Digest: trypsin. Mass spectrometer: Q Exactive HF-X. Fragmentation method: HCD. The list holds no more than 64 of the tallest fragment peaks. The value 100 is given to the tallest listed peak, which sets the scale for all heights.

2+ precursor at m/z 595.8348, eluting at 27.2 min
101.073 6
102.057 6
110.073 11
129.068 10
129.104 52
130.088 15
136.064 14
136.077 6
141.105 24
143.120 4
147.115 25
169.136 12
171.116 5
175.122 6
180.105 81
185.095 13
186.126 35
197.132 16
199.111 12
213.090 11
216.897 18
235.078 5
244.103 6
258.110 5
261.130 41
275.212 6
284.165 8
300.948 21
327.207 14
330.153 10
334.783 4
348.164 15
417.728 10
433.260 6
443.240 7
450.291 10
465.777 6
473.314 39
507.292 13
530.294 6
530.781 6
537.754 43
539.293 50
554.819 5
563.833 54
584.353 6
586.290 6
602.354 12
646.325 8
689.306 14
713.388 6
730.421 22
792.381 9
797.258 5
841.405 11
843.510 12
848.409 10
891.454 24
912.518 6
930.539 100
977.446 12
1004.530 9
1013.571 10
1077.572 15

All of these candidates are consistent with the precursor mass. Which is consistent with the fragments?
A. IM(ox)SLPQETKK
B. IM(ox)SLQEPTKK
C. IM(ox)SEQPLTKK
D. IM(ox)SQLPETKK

B
b and y ions matched to peaks: 9 for A, 11 for B, 8 for C and 9 for D.

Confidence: secure
Assigned peaks: immonium Q 101.073 | immonium E 102.057 | y1-H2O 129.104 | y1-NH3 130.088 | y1 147.115 | b2-CH4SO 197.132 | b2 261.130 | y2 275.212 | b3-CH4SO 284.165 | int(PTK) 327.207 | b3-H2O 330.153 | b3 348.164 | b4-H2O 443.240 | y8^2+ 465.777 | y4 473.314 | y9-CH4SO^2+ 507.292 | y9-H2O^2+ 530.294 | y9-NH3^2+ 530.781 | y9^2+ 539.293 | prec-CH4SO^2+ 563.833 | y5-H2O 584.353 | y5 602.354 | y6-NH3 713.388 | y6 730.421 | y7 843.510 | y8-H2O 912.518 | y8 930.539 | y9-CH4SO 1013.571 | y9 1077.572